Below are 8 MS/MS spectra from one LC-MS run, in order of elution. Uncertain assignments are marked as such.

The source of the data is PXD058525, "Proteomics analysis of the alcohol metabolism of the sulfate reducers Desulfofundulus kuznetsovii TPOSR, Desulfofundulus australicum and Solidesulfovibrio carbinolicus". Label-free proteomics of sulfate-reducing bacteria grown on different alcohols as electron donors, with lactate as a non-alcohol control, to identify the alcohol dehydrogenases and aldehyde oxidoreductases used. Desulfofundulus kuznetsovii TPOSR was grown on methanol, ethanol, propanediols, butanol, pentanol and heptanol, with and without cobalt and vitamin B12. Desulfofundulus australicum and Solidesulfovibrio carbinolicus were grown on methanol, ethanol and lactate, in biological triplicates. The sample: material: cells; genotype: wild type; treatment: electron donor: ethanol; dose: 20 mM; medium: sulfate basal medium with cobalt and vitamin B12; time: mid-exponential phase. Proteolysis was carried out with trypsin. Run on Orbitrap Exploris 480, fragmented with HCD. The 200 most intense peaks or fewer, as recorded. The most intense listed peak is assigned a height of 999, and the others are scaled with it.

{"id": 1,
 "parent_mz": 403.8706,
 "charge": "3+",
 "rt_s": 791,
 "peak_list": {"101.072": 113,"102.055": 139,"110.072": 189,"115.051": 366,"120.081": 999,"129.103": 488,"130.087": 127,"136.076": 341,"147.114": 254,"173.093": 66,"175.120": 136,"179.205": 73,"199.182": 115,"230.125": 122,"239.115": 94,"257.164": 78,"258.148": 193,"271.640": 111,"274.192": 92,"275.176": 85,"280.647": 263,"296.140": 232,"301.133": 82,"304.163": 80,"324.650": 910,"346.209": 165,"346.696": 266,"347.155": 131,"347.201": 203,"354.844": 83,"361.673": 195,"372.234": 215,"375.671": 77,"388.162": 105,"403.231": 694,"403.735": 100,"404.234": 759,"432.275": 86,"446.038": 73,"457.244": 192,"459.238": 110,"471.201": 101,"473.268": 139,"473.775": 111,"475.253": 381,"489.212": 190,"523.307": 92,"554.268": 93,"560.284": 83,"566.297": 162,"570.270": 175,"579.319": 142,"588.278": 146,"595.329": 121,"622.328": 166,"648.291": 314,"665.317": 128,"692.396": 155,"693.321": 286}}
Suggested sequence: SYHTVFEAQK
Confidence in the match: very strong, 99%
Other possibilities: -
Molecular formula: C55H80N14O17
Bonds covered: 7 of 9
Protein match: Uncharacterized protein (C3Y92_04985, A0A4P6HL48)
Ions assigned: immonium Q 101.07, immonium E 102.06, immonium H 110.07, immonium F 120.08, y1-18 129.10, y1-17 130.09, immonium Y 136.08, y1 147.11, y2-18 257.16, y2-17 258.15, y2 275.18, y3 346.21, b3 388.16, y4-18 457.24, b4-18 471.20, y4 475.25, b4 489.21, a5 560.28, b5-18 570.27, b5 588.28, y5 622.33

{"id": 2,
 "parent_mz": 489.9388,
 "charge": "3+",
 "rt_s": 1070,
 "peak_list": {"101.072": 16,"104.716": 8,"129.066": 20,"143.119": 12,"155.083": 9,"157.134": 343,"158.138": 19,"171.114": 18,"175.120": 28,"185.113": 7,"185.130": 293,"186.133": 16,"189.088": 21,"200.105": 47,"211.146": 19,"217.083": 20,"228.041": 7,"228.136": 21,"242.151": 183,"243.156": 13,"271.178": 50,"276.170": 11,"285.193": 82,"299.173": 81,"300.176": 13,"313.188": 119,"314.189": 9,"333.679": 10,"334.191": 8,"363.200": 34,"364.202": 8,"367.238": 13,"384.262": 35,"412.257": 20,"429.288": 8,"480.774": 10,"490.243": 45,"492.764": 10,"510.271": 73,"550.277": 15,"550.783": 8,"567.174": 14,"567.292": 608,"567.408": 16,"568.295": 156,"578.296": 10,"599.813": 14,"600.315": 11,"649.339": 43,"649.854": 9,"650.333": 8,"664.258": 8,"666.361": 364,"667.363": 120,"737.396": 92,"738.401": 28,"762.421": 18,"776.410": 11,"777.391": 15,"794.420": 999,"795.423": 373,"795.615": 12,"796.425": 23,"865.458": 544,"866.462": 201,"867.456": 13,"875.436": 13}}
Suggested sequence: VAVVDVNPDEVRR
Confidence in the match: weak, 50%
Other possibilities: -
Ions assigned: a2 143.12, b2 171.11, y1 175.12, y8^2 492.76, y9^2 550.28, y9^2+i 550.78, y10^2 599.81, y10^2+i 600.32, y11^2 649.34
Likely also present: IAGAVGFSTR [z=2] - b2 185.13, b3 242.15, b4 313.19, y3 363.20, b5 412.26, y4 510.27, y5 567.29, y6 666.36, y7 737.40, y8 794.42, y9 865.46

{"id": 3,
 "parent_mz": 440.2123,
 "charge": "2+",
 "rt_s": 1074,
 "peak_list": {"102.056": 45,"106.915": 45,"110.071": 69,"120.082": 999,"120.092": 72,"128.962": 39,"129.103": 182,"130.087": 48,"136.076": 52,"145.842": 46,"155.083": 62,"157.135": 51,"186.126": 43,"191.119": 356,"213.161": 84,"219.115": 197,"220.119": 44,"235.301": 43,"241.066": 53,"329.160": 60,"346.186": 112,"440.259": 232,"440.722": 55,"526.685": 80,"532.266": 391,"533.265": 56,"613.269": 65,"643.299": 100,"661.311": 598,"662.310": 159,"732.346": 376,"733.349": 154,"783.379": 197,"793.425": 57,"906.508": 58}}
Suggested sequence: FAEWNGR
Confidence in the match: strong, 85%
Other possibilities: -
Molecular formula: C40H54N12O11
Bonds covered: 4 of 6
Protein match: Glycogen debranching enzyme (C3Y92_14015, A0A4P6HM42)
Ions assigned: immonium E 102.06, immonium F 120.08, a2 191.12, b2 219.12, b2+i 220.12, y3-17 329.16, y3 346.19, y4 532.27, y4+i 533.27, y5-18 643.30, y5 661.31, y5+i 662.31, y6 732.35, y6+i 733.35

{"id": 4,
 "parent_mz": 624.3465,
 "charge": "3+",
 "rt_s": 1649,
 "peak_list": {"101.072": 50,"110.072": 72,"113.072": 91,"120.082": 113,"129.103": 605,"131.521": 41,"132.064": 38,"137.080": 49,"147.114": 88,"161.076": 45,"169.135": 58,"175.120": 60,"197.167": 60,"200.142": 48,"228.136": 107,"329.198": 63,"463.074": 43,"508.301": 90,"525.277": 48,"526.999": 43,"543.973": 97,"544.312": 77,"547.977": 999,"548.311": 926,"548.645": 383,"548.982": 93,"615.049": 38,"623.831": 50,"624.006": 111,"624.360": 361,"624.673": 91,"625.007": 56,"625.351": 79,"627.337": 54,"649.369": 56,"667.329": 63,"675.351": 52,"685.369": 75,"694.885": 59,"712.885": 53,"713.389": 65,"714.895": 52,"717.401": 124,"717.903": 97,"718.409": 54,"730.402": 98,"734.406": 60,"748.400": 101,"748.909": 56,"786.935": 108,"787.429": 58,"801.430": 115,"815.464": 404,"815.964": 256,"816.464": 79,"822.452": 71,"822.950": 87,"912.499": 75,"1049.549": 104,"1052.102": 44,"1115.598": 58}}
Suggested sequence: GGLAGSTVLDAKAPLVMDR
Confidence in the match: strong, 85%
Other possibilities: -
Molecular formula: C80H139N23O26S
Bonds covered: 7 of 18
Protein match: 2-hydroxy-3-oxopropionate reductase (C3Y92_04500, A0A4P6HKW1)
Ions assigned: y1 175.12, a3 200.14, b3 228.14, y13^2 714.90, b16-17^2 717.40, b16-17^2+i 717.90, b16-17^2+2i 718.41, y6 730.40, y15^2 786.94, y7 801.43, y16^2 822.45, y16^2+i 822.95, y8-17 912.50, y10 1115.60

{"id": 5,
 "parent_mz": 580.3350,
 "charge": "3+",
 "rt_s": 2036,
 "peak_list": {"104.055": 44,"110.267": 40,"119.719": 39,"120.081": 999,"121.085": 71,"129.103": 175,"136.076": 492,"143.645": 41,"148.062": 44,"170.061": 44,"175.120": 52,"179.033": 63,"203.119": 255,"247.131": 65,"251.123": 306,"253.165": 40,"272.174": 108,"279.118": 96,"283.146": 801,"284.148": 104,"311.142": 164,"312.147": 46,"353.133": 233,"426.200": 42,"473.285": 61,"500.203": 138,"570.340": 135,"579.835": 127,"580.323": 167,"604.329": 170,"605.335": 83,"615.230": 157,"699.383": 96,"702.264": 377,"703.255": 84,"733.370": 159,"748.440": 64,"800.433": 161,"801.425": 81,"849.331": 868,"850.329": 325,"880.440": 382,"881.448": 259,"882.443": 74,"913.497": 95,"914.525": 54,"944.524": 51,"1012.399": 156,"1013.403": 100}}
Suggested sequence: GVILSEAGVITENALPR
Confidence in the match: strong, 85%
Other possibilities: -
Molecular formula: C76H131N21O25
Bonds covered: 5 of 16
Protein match: Sigma-54-dependent Fis family transcriptional regulator (C3Y92_00805, A0A4P6HGH8)
Ions assigned: a2 129.10, y1 175.12, y2 272.17, y5 570.34, y6 699.38, y7 800.43
Likely also present: FMFEMANIR [z=2] - b2 279.12, y4 473.29, y5 604.33, y6 733.37, y7 880.44

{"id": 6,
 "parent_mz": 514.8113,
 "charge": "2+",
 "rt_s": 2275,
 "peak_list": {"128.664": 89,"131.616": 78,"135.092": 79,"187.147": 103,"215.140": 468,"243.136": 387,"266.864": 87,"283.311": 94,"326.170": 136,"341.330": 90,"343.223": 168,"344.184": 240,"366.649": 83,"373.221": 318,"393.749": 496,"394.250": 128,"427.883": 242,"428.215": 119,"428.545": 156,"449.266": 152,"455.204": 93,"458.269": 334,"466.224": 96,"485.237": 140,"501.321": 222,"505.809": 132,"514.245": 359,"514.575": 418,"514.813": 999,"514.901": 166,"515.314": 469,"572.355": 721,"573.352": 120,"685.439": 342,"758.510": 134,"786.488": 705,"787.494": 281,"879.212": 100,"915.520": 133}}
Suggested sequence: unknown

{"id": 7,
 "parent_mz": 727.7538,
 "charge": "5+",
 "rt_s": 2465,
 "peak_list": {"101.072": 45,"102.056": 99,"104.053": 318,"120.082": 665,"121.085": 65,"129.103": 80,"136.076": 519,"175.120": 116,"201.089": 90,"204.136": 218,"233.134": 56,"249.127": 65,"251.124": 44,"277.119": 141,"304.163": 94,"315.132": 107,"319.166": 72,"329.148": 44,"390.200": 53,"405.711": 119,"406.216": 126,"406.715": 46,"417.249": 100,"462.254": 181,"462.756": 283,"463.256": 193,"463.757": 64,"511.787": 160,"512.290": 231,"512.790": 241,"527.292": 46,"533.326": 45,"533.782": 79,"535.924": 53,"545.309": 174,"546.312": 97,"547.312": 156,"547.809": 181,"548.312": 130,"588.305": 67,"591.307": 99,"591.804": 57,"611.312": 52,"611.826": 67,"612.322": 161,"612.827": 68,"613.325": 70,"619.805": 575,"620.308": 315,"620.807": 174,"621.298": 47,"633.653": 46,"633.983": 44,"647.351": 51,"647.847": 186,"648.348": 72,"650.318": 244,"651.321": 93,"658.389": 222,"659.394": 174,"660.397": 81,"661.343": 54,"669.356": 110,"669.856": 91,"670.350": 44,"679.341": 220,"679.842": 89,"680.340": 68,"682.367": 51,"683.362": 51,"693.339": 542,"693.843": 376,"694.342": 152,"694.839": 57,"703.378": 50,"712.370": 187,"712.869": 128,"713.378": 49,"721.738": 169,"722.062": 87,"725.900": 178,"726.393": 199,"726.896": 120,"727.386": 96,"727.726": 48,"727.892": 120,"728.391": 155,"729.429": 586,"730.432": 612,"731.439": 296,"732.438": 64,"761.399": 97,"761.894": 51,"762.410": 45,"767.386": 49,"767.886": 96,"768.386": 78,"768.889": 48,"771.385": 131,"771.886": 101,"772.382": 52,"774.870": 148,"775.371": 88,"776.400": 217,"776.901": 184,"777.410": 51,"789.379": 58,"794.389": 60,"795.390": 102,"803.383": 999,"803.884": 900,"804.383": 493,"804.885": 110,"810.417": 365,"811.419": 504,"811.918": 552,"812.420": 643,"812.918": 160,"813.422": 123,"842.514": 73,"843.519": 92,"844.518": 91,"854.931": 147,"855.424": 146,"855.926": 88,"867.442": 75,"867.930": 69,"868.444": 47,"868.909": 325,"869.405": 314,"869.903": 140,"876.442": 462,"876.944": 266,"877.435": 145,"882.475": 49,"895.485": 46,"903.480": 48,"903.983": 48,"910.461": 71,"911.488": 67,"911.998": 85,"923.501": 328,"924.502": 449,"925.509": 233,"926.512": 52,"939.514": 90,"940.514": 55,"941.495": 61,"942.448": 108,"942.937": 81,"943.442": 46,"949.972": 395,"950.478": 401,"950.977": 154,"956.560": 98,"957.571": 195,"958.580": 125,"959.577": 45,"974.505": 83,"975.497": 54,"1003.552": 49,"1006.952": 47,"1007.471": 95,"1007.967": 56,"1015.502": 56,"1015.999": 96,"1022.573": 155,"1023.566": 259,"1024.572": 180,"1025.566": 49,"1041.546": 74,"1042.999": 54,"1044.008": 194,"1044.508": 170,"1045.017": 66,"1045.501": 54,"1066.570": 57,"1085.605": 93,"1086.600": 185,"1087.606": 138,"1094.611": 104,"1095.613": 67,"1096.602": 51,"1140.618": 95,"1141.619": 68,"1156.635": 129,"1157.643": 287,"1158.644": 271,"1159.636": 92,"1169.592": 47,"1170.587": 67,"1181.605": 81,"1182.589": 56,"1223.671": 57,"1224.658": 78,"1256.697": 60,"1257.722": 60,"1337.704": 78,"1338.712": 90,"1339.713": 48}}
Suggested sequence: M(ox)IIGRDHAGVGDFYGMFEAQEIFDRIPYADGK
Confidence in the match: very strong, 99%
Other possibilities: -
Molecular formula: C163H240N42O49S2
Bonds covered: 17 of 31
Protein match: sulfate adenylyltransferase (sat, A0A4P6HMC6)
Ions assigned: immonium Q 101.07, immonium E 102.06, immonium M 104.05, immonium F 120.08, immonium F+i 121.09, y1-18 129.10, immonium Y 136.08, int. EA 201.09, y2 204.14, a2 233.13, int. FE-28 249.13, int. FE 277.12, b8^3 304.16, y3 319.17, int. EAQ 329.15, y4 390.20, b10^2 533.78, b15^3 535.92, y10^2 591.31, y10^2+i 591.80, b12^2 619.81, b12^2+i 620.31, b12^2+2i 620.81, y16^3 633.65, y16^3+i 633.98, y11^2 647.85, y11^2+i 648.35, y6 650.32, y6+i 651.32, b13^2 693.34, b13^2+i 693.84, b13^2+2i 694.34, b13^2+3i 694.84, y12^2 712.37, y12^2+i 712.87, y13-18^2 767.39, y13-17^2 767.89, y13-17^2+i 768.39, y13-17^2+2i 768.89, b14^2 774.87, b14^2+i 775.37, y13^2 776.40, y13^2+i 776.90, y13^2+2i 777.41, b15-18^2 794.39, b15^2 803.38, b15^2+i 803.88, b15^2+2i 804.38, b15^2+3i 804.89, y14^2 811.92, y14^2+i 812.42, y14^2+2i 812.92, y14^2+3i 813.42, y15-18^2 867.44, y15-17^2 867.93, b16^2 868.91, b16^2+i 869.41, b16^2+2i 869.90, y15^2 876.44, y15^2+i 876.94, b8 910.46, b17^2 942.45, y16^2 949.97, y16^2+i 950.48, y16^2+2i 950.98, b18^2 1006.95, y17^2 1015.50, y17^2+i 1016.00, y18^2 1044.01, y18^2+i 1044.51, y18^2+2i 1045.02, y10 1181.61
Likely also present: RPEIDAQLVAENIALQLER [z=3] - y1 175.12, y3 417.25, y4 545.31, y5 658.39, y6 729.43, b7 810.42, y7 842.51, b8 923.50, y8 956.56, b9 1022.57, y9 1085.61, y10 1156.64

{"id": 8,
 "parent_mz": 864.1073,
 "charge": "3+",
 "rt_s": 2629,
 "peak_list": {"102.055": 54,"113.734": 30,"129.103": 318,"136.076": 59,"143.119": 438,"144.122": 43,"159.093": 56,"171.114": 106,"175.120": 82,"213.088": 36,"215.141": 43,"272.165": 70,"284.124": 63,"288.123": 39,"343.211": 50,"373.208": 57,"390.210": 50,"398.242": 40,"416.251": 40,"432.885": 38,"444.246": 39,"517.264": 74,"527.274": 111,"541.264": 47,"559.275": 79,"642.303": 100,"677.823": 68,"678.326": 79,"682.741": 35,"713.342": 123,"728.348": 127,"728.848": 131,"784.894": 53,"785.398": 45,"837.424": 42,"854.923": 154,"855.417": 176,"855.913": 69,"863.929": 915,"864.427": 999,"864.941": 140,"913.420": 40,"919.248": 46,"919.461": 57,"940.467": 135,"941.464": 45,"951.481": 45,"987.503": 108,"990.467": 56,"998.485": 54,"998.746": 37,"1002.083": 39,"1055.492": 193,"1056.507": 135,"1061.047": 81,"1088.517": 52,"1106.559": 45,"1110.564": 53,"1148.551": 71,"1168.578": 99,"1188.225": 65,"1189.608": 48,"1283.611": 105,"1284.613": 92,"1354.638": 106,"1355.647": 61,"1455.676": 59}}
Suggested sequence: unassigned